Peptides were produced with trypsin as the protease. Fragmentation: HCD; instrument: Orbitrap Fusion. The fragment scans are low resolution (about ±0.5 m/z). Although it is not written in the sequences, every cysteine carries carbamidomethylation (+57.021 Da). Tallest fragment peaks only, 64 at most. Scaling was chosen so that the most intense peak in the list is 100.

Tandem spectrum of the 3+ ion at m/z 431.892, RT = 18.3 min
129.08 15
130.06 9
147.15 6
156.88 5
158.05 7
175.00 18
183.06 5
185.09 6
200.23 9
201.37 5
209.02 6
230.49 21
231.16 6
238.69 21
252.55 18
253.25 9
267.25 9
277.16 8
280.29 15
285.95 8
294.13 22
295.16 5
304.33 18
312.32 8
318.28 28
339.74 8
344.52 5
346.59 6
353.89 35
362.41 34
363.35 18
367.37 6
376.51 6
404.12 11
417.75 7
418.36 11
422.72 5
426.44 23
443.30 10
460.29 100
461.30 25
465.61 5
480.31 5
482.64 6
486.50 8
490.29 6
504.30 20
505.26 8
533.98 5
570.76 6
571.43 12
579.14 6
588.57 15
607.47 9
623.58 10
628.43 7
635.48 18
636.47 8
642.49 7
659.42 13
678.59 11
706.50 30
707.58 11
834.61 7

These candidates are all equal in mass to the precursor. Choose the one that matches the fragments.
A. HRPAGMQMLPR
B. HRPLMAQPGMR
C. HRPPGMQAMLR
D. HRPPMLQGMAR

Answer: B
Tally of matched b and y ions: 5 for A, 17 for B, 6 for C and 5 for D.

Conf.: 99%
Matched peaks:
m/z 175.00: y(1)
m/z 294.13: b(2)
m/z 318.28: b(5)^2+
m/z 353.89: b(6)^2+
m/z 417.75: b(7)^2+
m/z 460.29: y(4)
m/z 461.30: y(4) isotope
m/z 504.30: b(4)
m/z 505.26: b(4) isotope
m/z 579.14: y(10)^2+
m/z 588.57: y(5)
m/z 635.48: b(5)
m/z 636.47: b(5) isotope
m/z 659.42: y(6)
m/z 706.50: b(6)
m/z 707.58: b(6) isotope
m/z 834.61: b(7)